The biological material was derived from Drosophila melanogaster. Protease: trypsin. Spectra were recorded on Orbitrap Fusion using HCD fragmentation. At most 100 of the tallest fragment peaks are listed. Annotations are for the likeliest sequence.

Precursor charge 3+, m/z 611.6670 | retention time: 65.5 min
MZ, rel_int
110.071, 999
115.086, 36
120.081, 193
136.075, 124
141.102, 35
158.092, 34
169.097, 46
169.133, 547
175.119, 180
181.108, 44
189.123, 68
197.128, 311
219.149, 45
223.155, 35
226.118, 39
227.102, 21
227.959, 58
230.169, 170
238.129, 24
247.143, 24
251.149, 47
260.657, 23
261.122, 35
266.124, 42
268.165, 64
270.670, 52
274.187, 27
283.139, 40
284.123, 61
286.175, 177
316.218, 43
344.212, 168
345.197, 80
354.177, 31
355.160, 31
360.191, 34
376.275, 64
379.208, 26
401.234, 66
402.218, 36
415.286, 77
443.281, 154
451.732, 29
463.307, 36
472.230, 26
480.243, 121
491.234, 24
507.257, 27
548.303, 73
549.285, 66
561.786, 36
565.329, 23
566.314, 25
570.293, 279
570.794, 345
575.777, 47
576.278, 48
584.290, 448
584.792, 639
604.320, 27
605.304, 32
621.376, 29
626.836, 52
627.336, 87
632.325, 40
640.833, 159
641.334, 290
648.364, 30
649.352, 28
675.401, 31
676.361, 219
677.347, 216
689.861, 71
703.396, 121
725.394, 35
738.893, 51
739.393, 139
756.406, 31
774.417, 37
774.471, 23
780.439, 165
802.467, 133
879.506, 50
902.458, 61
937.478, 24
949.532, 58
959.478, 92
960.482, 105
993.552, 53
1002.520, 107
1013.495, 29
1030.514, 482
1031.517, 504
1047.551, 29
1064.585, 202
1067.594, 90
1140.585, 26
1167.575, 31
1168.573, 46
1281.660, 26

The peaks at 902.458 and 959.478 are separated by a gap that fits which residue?
Measured gap 57.020 versus residue mass 57.021: a match to glycine (G).

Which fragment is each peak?
189.123	y2
286.175	y3
344.212	b1
401.234	b2
548.303	b3
676.361	b4
902.458	b6
959.478	b7
1030.514	b8
1167.575	b9
584.290	b9++
640.833	b10++
738.893	b12++
774.417	b13++
268.165	y3-H2O
1013.495	b8-NH3
575.777	b9-NH3++
632.325	b10-NH3++
316.218	a1
648.364	a4
1002.520	a8
266.124	GAH internal
284.123	PEG internal
355.160	QPE internal
379.208	GAHL internal
605.304	PEGAHL internal
110.071	immonium H
120.081	immonium F
230.169	whole tag
576.278	b9-NH3++ iso1
584.792	b9++ iso1
960.482	b7 iso1
1031.517	b8 iso1

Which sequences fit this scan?
(+229.16)-NGFQPEGAHLPVAPVA - near certain, 99%

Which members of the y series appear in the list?
y2 and y3.

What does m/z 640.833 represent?
m/z 640.833: b10++, the first 10 residues (NGFQPEGAHL), charge 2+.

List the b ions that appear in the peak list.
b1, b2, b3, b4, b6, b7, b8, b9, b10, b12 and b13.

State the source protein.
FI01403p (Lcp65Ag3, Q9I7Q6), residues 90 to 105.